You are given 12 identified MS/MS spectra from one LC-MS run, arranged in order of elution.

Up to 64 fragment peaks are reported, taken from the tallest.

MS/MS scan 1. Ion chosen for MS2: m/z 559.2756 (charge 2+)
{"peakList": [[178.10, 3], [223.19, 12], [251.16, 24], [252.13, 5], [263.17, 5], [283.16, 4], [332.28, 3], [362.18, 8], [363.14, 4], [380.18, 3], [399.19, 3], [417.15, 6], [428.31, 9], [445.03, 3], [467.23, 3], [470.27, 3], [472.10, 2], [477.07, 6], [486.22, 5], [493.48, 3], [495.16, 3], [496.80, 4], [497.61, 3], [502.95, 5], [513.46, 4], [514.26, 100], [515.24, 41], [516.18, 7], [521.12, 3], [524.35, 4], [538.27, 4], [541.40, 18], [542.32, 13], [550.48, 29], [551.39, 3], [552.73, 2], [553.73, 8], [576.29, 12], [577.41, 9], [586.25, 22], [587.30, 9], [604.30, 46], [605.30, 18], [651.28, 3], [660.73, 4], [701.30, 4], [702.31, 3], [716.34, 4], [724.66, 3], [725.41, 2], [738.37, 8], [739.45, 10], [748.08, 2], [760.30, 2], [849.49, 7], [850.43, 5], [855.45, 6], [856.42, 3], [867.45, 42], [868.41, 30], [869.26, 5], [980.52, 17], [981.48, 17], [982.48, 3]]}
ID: HLESHPPGPF (near certain, 99%)
Bonds covered: 7 of 9; From protein: Cadherin-16 (CDH16, O75309); Species: Homo sapiens; Stretches of unproven order: P7-G8, P9-F10
Ions assigned: y2 +PF = 263.17; y4 +PG = 417.15; y5 +P = 514.26; y6 +H = 651.28; y7 +S = 738.37; y8 +E = 867.45; y9 +L = 980.52; b2 +HL = 251.16; b3 +E = 380.18; b4 +S = 467.23; b5 +H = 604.30; b6 +P = 701.30; b8 +PG = 855.45; b8(2+) = 428.31; y4-18 = 399.19; y8-18 = 849.49; b3-18 = 362.18; b5-18 = 586.25; a2 = 223.19; a5 = 576.29; prec-18(2+) = 550.48; y5 13C = 515.24; b5-18 13C = 587.30; b5 13C = 605.30; b6 13C = 702.31; b8 13C = 856.42; y8 13C = 868.41

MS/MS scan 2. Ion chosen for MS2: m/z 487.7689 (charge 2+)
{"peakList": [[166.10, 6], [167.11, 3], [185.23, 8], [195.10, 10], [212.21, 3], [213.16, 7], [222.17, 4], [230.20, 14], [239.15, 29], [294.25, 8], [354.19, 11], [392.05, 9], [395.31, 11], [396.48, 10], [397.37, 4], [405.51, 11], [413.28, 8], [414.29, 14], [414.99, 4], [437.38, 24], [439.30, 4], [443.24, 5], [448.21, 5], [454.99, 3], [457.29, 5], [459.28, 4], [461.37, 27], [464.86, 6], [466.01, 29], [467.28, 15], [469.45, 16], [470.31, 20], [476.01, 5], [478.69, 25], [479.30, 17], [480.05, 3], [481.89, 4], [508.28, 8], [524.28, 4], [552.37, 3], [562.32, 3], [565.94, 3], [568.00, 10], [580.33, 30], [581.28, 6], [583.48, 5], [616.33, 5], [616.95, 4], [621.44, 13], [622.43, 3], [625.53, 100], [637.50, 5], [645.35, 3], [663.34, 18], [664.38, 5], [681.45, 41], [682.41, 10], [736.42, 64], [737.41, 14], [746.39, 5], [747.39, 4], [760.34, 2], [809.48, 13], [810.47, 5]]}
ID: THDIITKF (near certain, 99%)
Bonds covered: 7 of 7; From protein: Alpha-1-antitrypsin (SERPINA1, P01009); Species: Homo sapiens; Stretches of unproven order: none
Ions assigned: y1 +F = 166.10; y2 +K = 294.25; y3 +T = 395.31; y4 +I = 508.28; y5 +I = 621.44; y6 +D = 736.42; y7(2+) +H = 437.38; b2 +TH = 239.15; b3 +D = 354.19; b4 +I = 467.28; b5 +I = 580.33; b6 +T = 681.45; b7 +K = 809.48; b7(2+) = 405.51; b5-18 = 562.32; b6-18 = 663.34; a4 = 439.30; a5 = 552.37; prec-18(2+) = 478.69; b5 13C = 581.28; y5 13C = 622.43; b6-18 13C = 664.38; b6 13C = 682.41; y6 13C = 737.41; b7 13C = 810.47

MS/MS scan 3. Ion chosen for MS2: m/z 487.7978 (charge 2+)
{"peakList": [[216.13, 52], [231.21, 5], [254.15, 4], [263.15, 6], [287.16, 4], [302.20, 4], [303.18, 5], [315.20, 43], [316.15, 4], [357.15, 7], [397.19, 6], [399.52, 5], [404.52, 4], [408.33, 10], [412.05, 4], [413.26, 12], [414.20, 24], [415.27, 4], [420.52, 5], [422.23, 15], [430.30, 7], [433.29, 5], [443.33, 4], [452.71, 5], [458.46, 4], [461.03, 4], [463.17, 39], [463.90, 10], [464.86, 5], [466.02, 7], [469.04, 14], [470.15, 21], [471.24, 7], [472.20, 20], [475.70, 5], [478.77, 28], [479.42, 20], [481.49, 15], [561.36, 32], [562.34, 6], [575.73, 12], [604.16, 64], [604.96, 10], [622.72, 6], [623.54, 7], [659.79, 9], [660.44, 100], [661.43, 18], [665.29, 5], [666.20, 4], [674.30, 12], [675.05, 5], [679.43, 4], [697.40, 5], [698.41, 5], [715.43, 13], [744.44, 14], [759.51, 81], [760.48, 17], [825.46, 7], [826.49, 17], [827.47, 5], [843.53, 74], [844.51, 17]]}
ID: TNVVKTTVL (near certain, 99%)
Bonds covered: 6 of 8; From protein: 2-iminobutanoate/2-iminopropanoate deaminase (RIDA, P52758); Species: Homo sapiens; Stretches of unproven order: T1-N2
Ions assigned: y2 +VL = 231.21; y4 +TT = 433.29; y5 +K = 561.36; y6 +V = 660.44; y7 +V = 759.51; b2 +TN = 216.13; b3 +V = 315.20; b4 +V = 414.20; b7 +KTT = 744.44; b8 +V = 843.53; b8(2+) = 422.23; b4-17 = 397.19; b8-18 = 825.46; b8-17 = 826.49; a3 = 287.16; prec-18(2+) = 478.77; y5 13C = 562.34; y6 13C = 661.43; y7 13C = 760.48; b8-17 13C = 827.47; b8 13C = 844.51

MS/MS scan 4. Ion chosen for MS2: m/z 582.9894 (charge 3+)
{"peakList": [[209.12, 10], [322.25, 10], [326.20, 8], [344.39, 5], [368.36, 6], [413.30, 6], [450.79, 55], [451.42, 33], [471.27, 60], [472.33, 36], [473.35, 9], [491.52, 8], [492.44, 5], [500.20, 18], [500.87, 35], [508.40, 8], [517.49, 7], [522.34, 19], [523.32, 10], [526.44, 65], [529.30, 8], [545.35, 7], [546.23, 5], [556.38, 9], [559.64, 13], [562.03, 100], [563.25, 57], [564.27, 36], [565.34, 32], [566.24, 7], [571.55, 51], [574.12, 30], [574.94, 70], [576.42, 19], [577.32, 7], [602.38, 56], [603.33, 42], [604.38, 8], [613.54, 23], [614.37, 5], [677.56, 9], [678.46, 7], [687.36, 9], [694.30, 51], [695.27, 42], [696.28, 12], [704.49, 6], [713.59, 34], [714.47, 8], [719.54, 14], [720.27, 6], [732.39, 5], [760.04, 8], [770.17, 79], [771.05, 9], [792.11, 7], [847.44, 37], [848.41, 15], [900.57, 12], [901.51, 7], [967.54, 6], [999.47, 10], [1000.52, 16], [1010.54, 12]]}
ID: AHLAEPLDPVQPGKKF (near certain, 99%)
Bonds covered: 7 of 15; From protein: Cytoplasmic aconitate hydratase (ACO1, P21399); Species: Homo sapiens; Stretches of unproven order: A4-E5, P6-L7, P9-Q11, P12-F16
Ions assigned: y5 = 576.42; y8 +PVQ = 900.57; y8(2+) = 450.79; y9(2+) +D = 508.40; y11(2+) +PL = 613.54; y13(2+) +AE = 713.59; y14(2+) +L = 770.17; y15(3+) +H = 559.64; b2 +AH = 209.12; b3 +L = 322.25; b7 = 732.39; b8 +D = 847.44; y6-17 = 687.36; b5 or b10(2+) = 522.34; y5 13C = 577.32; b8 13C = 848.41; y8 13C = 901.51

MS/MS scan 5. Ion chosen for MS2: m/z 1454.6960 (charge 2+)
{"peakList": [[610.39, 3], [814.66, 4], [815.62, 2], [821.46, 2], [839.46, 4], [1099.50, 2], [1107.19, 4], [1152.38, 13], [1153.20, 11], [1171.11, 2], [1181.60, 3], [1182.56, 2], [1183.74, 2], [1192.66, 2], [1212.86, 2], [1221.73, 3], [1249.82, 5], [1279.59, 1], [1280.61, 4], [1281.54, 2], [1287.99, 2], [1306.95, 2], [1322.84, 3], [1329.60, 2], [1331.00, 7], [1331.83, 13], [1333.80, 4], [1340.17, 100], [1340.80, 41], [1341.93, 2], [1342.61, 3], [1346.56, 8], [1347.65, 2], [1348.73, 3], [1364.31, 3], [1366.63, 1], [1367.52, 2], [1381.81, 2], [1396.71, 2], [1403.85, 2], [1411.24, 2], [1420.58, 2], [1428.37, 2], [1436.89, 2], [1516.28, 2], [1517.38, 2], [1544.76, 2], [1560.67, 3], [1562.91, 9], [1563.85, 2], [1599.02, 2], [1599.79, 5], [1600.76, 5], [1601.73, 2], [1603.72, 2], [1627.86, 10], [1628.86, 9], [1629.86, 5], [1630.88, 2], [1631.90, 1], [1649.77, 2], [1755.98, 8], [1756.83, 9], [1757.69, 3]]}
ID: TQPPSVSAAPGQKVTISC(+57.02)SGSSSNIGNNY (very likely, 90%)
Bonds covered: 8 of 28; From protein: Immunoglobulin lambda variable 1-51 (IGLV1-51, P01701); Species: Homo sapiens; Stretches of unproven order: T1-Q2, P3-V6, S7-A9, P10-K13, T15-I16, S19-Y29
Ions assigned: y11 = 1099.50; y13 +SC(+57.02) = 1346.56; y15 +TI = 1560.67; y27(2+) = 1340.17; b6 = 610.39; b9 +SAA = 839.46; b13 = 1249.82; b14 +V = 1348.73; b16 +TI = 1562.91; b17 +S = 1649.77; b9-18 = 821.46; a13 = 1221.73; y13 13C = 1347.65; b16 13C = 1563.85

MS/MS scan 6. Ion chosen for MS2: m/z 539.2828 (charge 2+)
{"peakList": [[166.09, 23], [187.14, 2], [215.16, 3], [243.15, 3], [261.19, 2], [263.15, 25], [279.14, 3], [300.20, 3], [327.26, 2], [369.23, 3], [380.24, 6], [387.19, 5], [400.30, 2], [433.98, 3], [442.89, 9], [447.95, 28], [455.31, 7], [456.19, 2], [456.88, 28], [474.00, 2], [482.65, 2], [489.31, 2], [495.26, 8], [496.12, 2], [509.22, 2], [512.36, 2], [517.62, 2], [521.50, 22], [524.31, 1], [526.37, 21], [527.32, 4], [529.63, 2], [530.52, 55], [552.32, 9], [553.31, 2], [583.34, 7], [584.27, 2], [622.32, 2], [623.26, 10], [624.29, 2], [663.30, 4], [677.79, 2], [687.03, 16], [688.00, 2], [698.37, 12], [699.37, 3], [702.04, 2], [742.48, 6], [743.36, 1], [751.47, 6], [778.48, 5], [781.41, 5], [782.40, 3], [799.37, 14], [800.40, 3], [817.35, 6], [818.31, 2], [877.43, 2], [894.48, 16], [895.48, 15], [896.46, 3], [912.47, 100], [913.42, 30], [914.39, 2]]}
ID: VINQAGDTIF (near certain, 99%)
Bonds covered: 7 of 9; From protein: Beta-1,4-galactosyltransferase 1 (B4GALT1, P15291); Species: Homo sapiens; Stretches of unproven order: V1-N3
Ions assigned: y1 +F = 166.09; y2 +I = 279.14; y3 +T = 380.24; y4 +D = 495.26; y5 +G = 552.32; y6 +A = 623.26; y7 +Q = 751.47; b3 +VIN = 327.26; b4 +Q = 455.31; b5 +A = 526.37; b6 +G = 583.34; b7 +D = 698.37; b8 +T = 799.37; b9 +I = 912.47; y2-18 = 261.19; b5-17 = 509.22; b8-18 = 781.41; b9-18 = 894.48; prec-18(2+) = 530.52; b4 13C = 456.19; y4 13C = 496.12; b5 13C = 527.32; y5 13C = 553.31; b6 13C = 584.27; y6 13C = 624.29; b7 13C = 699.37; b8 13C = 800.40; b9 13C = 913.42

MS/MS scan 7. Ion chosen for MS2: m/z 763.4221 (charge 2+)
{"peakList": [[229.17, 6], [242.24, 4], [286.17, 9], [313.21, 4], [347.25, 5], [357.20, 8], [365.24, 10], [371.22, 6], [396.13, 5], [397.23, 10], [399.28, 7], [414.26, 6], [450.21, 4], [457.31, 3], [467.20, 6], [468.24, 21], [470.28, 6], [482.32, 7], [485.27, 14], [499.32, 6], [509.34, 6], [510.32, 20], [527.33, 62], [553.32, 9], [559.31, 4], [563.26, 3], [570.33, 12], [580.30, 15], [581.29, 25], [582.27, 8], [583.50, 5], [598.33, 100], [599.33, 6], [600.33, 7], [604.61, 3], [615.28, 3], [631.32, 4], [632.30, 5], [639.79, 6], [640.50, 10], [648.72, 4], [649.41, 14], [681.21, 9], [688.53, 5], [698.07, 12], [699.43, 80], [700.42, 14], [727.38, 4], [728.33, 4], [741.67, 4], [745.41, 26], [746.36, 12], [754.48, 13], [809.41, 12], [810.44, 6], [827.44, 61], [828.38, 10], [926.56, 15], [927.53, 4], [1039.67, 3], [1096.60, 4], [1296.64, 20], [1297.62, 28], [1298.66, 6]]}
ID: VESGGGLVQPGGSLRL (very likely, 90%)
Bonds covered: 7 of 15; Stretches of unproven order: V1-E2, S3-G5, P10-R15
Ions assigned: y7 = 699.43; y8 +Q = 827.44; y8(2+) = 414.26; y9 +V = 926.56; y10 +L = 1039.67; y11 +G = 1096.60; y14 +SGG = 1297.62; y14(2+) = 649.41; b2 +VE = 229.17; b7 = 600.33; b15(2+) = 698.07; y4-18 = 470.28; y5-18 = 527.33; y14-18(2+) = 640.50; b9-18 = 809.41; prec-18(2+) = 754.48; y7 13C = 700.42; y8 13C = 828.38; y9 13C = 927.53; y14 13C = 1298.66

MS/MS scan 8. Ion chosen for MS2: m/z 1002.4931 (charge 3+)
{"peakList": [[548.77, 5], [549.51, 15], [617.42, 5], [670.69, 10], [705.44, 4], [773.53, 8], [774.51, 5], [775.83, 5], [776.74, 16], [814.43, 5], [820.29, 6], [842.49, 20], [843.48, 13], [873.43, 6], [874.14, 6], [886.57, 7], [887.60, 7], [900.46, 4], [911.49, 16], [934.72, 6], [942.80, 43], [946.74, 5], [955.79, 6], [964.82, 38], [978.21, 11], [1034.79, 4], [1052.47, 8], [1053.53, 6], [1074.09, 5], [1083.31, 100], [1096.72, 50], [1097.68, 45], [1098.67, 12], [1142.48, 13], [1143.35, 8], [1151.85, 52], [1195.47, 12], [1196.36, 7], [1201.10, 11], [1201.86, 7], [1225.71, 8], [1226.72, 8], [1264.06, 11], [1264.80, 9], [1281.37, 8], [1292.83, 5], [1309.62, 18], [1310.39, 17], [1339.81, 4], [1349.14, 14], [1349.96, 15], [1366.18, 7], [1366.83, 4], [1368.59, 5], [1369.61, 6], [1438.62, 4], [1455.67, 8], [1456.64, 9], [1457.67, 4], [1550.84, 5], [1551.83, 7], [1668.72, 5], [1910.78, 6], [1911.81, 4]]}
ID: DC(+57.02)LGC(+57.02)VHPISTQSPDLEPILRHGIQY (near certain, 99%)
Bonds covered: 14 of 25; From protein: Kininogen-1 (KNG1, P01042); Species: Homo sapiens; Stretches of unproven order: D1-L3, G4-C5, P8-I9, S10-Q12, P14-L16, P18-I19, G23-I24, Q25-Y26
Ions assigned: y5 = 617.42; y6 +R = 773.53; y7 +L = 886.57; y9 +PI = 1096.72; y10 +E = 1225.71; y13 +PDL = 1550.84; y21(2+) = 1201.10; y23(2+) +GC(+57.02) = 1309.62; y23(3+) = 873.43; b6 = 705.44; b7 +H = 842.49; b9 +PI = 1052.47; b12 +STQ = 1368.59; b13 +S = 1455.67; b17(2+) = 955.79; b21(2+) = 1195.47; b22(2+) +H = 1264.06; b24(2+) +GI = 1349.14; y20-18(2+) = 1142.48; b24-18(2+) = 1339.81; a7 = 814.43; a8 = 911.49; y6 13C = 774.51; b7 13C = 843.48; b9 13C = 1053.53

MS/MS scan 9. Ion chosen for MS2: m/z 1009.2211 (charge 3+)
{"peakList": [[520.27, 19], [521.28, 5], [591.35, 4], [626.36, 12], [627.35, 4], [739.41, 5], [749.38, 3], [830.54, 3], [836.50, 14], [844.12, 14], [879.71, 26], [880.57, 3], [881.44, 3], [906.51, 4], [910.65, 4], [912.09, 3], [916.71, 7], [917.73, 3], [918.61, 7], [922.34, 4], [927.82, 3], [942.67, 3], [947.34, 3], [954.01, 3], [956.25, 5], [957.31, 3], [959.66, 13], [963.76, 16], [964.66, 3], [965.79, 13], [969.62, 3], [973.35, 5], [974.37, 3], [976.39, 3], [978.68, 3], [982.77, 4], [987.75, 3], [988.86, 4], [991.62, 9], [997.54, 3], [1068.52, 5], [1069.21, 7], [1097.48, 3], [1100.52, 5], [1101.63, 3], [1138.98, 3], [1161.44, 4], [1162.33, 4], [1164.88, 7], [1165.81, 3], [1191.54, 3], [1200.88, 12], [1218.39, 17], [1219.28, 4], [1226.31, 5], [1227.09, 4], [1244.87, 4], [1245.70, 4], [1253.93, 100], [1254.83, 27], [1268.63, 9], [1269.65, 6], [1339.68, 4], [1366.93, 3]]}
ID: RAVAIDLPGLGHSKEAAAPAPIGELAPGSFL (very likely, 90%)
Bonds covered: 9 of 30; From protein: Putative protein-lysine deacylase ABHD14B (ABHD14B, Q96IU4); Species: Homo sapiens; Stretches of unproven order: R1-D6, G9-A17, P19-A20, P21-L25, P27-F30
Ions assigned: y5 = 520.27; y6 +A = 591.35; y11 = 1100.52; y13 +PA = 1268.63; y14 +A = 1339.68; y25(2+) = 1200.88; b6 = 626.36; b7 +L = 739.41; b8 +P = 836.50; b17(2+) = 844.12; b18(2+) +A = 879.71; b20(2+) +PA = 963.76; b25(2+) = 1218.39; b26(2+) +A = 1253.93; b30(3+) = 965.79; y5 13C = 521.28; b6 13C = 627.35; y11 13C = 1101.63

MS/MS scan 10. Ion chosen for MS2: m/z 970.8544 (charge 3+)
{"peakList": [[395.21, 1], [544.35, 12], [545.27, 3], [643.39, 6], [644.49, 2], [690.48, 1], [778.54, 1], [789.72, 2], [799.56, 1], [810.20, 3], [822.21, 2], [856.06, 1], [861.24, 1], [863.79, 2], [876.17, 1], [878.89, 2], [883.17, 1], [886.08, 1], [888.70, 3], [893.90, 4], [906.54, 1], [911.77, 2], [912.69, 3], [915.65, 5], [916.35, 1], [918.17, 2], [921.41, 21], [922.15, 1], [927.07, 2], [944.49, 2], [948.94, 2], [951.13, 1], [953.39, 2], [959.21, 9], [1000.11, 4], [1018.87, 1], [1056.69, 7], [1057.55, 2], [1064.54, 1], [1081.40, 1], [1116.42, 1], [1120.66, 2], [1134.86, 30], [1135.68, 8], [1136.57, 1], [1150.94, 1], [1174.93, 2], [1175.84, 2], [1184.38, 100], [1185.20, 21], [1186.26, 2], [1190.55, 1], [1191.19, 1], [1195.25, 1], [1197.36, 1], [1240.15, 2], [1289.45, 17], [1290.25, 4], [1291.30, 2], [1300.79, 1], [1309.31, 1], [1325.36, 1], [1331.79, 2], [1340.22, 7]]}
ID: LVTVQDTEAHVPDVHEEVLGVVPITTL (very likely, 90%)
Bonds covered: 5 of 26; From protein: Major vault protein (MVP, Q14764); Species: Homo sapiens; Stretches of unproven order: L1-V18, G20-V21, P23-I24, T25-L27
Ions assigned: y5 = 544.35; y6 +V = 643.39; y9 +LGV = 912.69; b18(2+) = 1000.11; b19(2+) +L = 1056.69; b21(2+) +GV = 1134.86; b22(2+) +V = 1184.38; b24(2+) +PI = 1289.45; b26-18(3+) = 921.41; y5 13C = 545.27; y6 13C = 644.49

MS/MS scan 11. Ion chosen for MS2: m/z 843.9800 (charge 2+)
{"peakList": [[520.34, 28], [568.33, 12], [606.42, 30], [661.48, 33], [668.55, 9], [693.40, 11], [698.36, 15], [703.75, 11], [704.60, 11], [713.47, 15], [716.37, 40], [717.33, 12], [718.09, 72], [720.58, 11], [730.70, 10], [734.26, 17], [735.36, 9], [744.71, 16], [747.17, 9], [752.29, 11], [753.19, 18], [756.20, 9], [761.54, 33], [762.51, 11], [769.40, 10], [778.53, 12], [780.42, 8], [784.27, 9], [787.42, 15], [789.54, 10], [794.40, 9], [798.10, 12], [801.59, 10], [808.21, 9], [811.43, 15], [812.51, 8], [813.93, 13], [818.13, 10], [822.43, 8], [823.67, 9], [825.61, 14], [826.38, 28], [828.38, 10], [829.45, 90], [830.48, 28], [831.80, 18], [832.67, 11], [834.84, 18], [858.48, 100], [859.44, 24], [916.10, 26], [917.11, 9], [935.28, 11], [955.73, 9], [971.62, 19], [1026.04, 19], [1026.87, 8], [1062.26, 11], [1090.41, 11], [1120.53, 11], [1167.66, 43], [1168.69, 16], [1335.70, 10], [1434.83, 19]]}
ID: IILC(+57.02)SEIPKLPAVSF (near certain, 99%)
Bonds covered: 7 of 14; From protein: Napsin-A (NAPSA, O96009); Species: Homo sapiens; Stretches of unproven order: I2-E6, K9-L10, P11-A12, S14-F15
Ions assigned: y5 = 520.34; y7 +KL = 761.54; y8 +P = 858.48; y9 +I = 971.62; y14(2+) = 787.42; b6 = 716.37; b7 +I = 829.45; b10 +PKL = 1167.66; b12 +PA = 1335.70; b13 +V = 1434.83; b13(2+) = 718.09; b6-18 = 698.36; b7-18 = 811.43; prec-18(2+) = 834.84; b6 13C = 717.33; y7 13C = 762.51; b7-18 13C = 812.51; b7 13C = 830.48; y8 13C = 859.44; b10 13C = 1168.69

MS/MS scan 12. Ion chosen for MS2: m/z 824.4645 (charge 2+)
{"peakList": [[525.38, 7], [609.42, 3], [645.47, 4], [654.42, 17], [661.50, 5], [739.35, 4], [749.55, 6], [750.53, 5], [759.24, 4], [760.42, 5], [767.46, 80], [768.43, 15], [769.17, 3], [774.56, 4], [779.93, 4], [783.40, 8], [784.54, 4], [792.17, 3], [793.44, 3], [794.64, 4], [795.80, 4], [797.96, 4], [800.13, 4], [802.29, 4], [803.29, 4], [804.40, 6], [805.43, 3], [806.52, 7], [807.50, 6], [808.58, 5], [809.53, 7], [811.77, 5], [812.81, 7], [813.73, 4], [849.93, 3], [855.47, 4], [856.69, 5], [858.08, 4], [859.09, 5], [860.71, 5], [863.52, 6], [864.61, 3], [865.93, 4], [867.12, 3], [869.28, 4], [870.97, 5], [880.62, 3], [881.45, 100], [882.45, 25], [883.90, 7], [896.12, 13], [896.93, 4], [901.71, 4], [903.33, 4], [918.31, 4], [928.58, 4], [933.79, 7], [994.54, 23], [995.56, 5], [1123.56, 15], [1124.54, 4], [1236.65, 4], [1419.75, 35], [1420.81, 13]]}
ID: GLQLLELPPEESLPL (very likely, 90%)
Bonds covered: 5 of 14; From protein: Putative hydrolase DDAH2 (DDAH2, O95865); Species: Homo sapiens; Stretches of unproven order: G1-L4, P8-L13, P14-L15
Ions assigned: y8 = 881.45; y9 +L = 994.54; y10 +E = 1123.56; y11 +L = 1236.65; b5 = 525.38; b6 +E = 654.42; b7 +L = 767.46; b13 = 1419.75; y8-18 = 863.52; b7 13C = 768.43; y8 13C = 882.45; y9 13C = 995.56; y10 13C = 1124.54; b13 13C = 1420.81

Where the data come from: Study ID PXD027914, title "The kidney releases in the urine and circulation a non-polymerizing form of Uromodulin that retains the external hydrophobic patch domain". Sample: Homo sapiens. Conditions of this sample: method: Orbitrap Fusion Lumos, chymotrypsin digest, CID. Protein digestion was performed with chymotrypsin. Fragmentation: CID. MS2 resolution: low (0.5 m/z tolerance).